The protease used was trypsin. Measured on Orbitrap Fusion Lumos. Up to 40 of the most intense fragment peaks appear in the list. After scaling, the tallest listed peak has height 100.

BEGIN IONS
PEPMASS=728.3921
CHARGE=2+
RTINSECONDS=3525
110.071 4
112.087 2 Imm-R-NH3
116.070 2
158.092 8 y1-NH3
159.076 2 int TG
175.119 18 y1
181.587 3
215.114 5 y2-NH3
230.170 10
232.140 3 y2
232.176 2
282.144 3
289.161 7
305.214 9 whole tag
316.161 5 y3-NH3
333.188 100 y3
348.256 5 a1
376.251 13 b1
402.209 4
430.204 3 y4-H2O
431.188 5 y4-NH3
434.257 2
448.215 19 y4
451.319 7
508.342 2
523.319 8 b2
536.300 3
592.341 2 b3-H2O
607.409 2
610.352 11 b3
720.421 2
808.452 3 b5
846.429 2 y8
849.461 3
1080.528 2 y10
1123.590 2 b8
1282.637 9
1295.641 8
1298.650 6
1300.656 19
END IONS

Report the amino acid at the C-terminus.
R, that is, arginine.

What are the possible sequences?
[+304.2071]-AFSPTTVN[+0.9840]TGR
Assignment confidence: 0.99

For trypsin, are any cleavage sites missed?
Zero missed sites.

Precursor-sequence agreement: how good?
Error +0.4 ppm vs. calculated m/z 728.3918.

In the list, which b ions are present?
b1, b2, b3, b5 and b8.

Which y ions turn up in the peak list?
y1, y2, y3, y4, y8 and y10.